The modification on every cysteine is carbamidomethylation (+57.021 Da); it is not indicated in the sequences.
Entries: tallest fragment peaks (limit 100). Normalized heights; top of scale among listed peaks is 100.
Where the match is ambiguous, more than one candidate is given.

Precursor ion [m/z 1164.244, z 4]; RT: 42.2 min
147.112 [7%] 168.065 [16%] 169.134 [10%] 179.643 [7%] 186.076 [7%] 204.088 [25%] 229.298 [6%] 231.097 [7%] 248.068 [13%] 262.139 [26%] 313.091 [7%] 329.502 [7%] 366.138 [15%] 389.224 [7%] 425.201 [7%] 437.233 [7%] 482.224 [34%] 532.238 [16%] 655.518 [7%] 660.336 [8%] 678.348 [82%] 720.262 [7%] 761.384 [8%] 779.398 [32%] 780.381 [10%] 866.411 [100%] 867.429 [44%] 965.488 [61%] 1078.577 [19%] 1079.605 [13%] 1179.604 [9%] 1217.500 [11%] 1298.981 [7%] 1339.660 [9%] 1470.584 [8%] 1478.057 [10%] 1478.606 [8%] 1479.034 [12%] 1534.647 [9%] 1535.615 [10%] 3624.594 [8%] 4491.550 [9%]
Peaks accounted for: y1 +K (147.112); y2 +D (262.139); y3 +Y (425.201); y4 +G (482.224); y6 +PV (678.348); y7 +T (779.398); y8 +S (866.411); y9 +V (965.488); y10 +L (1078.577); y11 +T (1179.604); y12 +C (1339.660); b4 (437.233); b24²⁺ (1478.057); b25²⁺ +I (1534.647); y6-H2O (660.336); y7-H2O (761.384); int. ET (231.097); int. SC (248.068); int. PVGYD (532.238)
Top hit: GNKHPINSEWQTDNCETCTCYETEISCCTLVSTPVGYDK
How sure: 0.90
Could also be: -
PTMs: only the fixed ones | Elemental formula: C192H293N53O72S5 | Monoisotopic mass: 4652.9499 Da | Intensity explained: 64% | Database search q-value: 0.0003 | Protein: Beta-microseminoprotein (MSMB, P08118) | Position in protein: 43-81 | Organism: Homo sapiens

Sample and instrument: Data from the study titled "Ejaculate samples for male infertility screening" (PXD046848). The analysed material came from Homo sapiens. Sample conditions: material: spermatozoa; clinical group: healthy normozoospermic fertile. Peptides were produced with trypsin as the protease. Spectra were acquired on Q Exactive HF.